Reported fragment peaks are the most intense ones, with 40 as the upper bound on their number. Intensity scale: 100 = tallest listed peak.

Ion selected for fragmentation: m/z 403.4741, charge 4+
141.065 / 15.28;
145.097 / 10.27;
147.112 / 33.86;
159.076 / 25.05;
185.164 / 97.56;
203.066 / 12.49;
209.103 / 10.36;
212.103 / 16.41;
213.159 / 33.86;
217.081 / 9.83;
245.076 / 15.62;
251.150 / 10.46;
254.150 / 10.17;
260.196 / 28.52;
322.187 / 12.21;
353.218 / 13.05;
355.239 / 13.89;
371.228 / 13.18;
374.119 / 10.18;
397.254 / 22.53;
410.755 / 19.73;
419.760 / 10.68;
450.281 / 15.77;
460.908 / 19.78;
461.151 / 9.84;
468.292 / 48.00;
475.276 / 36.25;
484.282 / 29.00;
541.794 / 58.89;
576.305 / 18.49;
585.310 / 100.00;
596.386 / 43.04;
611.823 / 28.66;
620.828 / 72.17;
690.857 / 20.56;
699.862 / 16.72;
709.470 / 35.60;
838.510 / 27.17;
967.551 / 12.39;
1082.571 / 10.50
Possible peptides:
1) VLGTASDEELKAHLK: confident, 99%
Modifications: none
Formula: C70H119N19O24
Calculated monoisotopic mass: 1609.8675 Da
Mass error: -0.1 ppm
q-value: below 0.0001
Protein match: Uroporphyrinogen decarboxylase (ABID13_002836, A0A3E2VSA2)
Position in protein: 280-294
Measured neutral mass: 1609.867 Da
Order not fixed by the main ion series: V1-L2, G3-T4
Assigned peaks: 585.310 (y10^2) | 185.164 (a2) | 620.828 (y11^2) | 541.794 (y9^2) | 468.292 (y4) | 596.386 (y5) | 475.276 (y8-H2O^2) | 709.470 (y6) | 147.112 (y1) | 213.159 (b2) | 484.282 (y8^2) | 611.823 (y11-H2O^2) | 260.196 (y2) | 838.510 (y7) | 159.076 (int(GT)) | 397.254 (y3) | 690.857 (y13-H2O^2) | 410.755 (y7-H2O^2) | 576.305 (y10-H2O^2) | 699.862 (y13^2) | 450.281 (y4-H2O) | 245.076 (int(DE)) | 141.065 (int(GT-H2O)) | 355.239 (y6^2) | 371.228 (b4) | 353.218 (b4-H2O) | 203.066 (int(SD)) | 967.551 (y8) | 322.187 (int(AHL)) | 419.760 (y7^2) | 1082.571 (y9) | 251.150 (int(HL)) | 209.103 (int(AH)) | 374.119 (int(DEE)) | 461.151 (int(SDEE)) | 217.081 (int(DE-CO))

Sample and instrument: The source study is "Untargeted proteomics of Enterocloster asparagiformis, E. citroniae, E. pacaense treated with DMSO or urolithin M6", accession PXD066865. Conditions of this sample: material: cell lysate; treatment: vehicle (DMSO); time: 4 h. Protease: trypsin. Tandem mass spectra were obtained on Orbitrap Fusion.